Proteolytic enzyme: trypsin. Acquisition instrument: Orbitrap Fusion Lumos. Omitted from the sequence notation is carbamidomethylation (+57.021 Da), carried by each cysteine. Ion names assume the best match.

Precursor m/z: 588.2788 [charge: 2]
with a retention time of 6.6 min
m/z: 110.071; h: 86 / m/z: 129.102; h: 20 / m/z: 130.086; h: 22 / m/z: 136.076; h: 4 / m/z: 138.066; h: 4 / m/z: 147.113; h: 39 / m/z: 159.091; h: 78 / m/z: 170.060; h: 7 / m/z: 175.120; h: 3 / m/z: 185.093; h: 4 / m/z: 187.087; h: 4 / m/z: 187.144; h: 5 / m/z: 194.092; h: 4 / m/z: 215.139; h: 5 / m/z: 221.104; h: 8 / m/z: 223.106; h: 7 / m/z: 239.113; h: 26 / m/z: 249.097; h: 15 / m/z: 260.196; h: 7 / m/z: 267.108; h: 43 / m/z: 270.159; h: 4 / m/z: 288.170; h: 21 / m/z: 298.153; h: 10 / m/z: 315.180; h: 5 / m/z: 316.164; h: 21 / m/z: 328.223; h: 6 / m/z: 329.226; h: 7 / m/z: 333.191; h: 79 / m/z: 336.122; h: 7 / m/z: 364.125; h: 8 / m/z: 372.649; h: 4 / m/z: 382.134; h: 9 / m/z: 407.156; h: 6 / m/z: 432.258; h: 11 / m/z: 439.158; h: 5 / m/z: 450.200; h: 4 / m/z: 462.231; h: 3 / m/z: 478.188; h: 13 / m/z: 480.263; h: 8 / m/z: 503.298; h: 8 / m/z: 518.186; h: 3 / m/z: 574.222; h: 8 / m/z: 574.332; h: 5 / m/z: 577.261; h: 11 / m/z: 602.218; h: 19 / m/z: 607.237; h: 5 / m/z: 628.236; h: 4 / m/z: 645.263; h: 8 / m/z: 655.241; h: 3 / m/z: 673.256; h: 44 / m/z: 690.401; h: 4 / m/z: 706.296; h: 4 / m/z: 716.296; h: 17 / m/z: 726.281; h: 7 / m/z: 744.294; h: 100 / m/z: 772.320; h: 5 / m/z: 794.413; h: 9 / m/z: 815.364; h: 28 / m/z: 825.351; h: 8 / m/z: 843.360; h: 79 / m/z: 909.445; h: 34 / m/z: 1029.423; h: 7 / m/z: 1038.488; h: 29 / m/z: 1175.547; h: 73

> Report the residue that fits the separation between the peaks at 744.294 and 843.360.
The match is valine (V): gap 99.066, residue mass 99.068.

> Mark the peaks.
y1 +K (147.113); y2 +W (333.191); y3 +V (432.258); y4 +A (503.298); y5 +A (574.332); y7 +GY (794.413); y8 +D (909.445); y9 +E (1038.488); b2 +HE (267.108); b3 +D (382.134); b4 +G (439.158); b5 +Y (602.218); b6 +A (673.256); b7 +A (744.294); b7(2+) (372.649); b8 +V (843.360); y1-H2O (129.102); y1-NH3 (130.086); y2-H2O (315.180); y2-NH3 (316.164); b2-H2O (249.097); b3-H2O (364.125); b6-H2O (655.241); b7-H2O (726.281); b8-H2O (825.351); a2 (239.113); a5 (574.222); a6 (645.263); a7 (716.296); a8 (815.364); precursor (1175.547); internal-DGYA (407.156); imm(H) (110.071); imm(Y) (136.076); imm(W) (159.091)

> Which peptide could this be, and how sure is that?
1) HEDGYAAVWK - 99%

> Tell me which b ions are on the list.
b2, b3, b4, b5, b6, b7 and b8.

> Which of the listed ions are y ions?
y1, y2, y3, y4, y5, y7, y8 and y9.

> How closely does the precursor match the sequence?
That is an error of +2.0 ppm, since the calculated m/z is 588.2776.